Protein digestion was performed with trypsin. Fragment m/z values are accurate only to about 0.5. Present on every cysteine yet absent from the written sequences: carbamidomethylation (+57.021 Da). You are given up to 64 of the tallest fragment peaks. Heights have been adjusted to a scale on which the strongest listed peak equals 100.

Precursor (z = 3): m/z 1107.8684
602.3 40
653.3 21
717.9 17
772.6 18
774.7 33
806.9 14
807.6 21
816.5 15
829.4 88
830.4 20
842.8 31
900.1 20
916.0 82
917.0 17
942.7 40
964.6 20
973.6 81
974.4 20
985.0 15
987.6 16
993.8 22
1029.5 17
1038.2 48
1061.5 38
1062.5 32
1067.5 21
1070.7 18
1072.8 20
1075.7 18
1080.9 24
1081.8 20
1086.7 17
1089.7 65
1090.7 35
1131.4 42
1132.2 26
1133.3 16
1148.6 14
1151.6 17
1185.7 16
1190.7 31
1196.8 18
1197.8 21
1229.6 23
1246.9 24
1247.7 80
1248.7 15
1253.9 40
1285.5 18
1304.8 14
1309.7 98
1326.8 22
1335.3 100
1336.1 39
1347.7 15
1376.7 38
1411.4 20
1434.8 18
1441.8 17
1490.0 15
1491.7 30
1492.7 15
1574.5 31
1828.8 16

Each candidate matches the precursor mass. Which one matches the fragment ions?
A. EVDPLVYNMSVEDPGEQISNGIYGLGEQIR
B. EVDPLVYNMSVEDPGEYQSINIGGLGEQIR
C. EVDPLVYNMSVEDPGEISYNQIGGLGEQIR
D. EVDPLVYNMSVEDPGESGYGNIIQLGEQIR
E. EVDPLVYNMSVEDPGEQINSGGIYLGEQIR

Answer: C
Totals of matched b and y ions: 18 for A, 20 for B, 24 for C, 17 for D and 17 for E.

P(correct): 99%
Peak assignments: y5 = 602.3, y7 = 772.6, y8 = 829.4, y9 = 942.7, y10 = 1070.7, y12 = 1347.7, y13 = 1434.8, y13++ = 717.9, y14++ = 774.7, y17++ = 916.0, y18++ = 973.6, y19++ = 1038.2, y21++ = 1131.4, y22++ = 1196.8, y23++ = 1253.9, y24++ = 1335.3, y27++ = 1490.0, b6 = 653.3, b7 = 816.5, b9 = 1061.5, b10 = 1148.6, b11 = 1247.7, b12 = 1376.7, b13 = 1491.7, b21++ = 1190.7, b29++ = 1574.5, y18-H2O++ = 964.6, b11-H2O = 1229.6, y8 M+1 = 830.4, b9 M+1 = 1062.5, b11 M+1 = 1248.7, b13 M+1 = 1492.7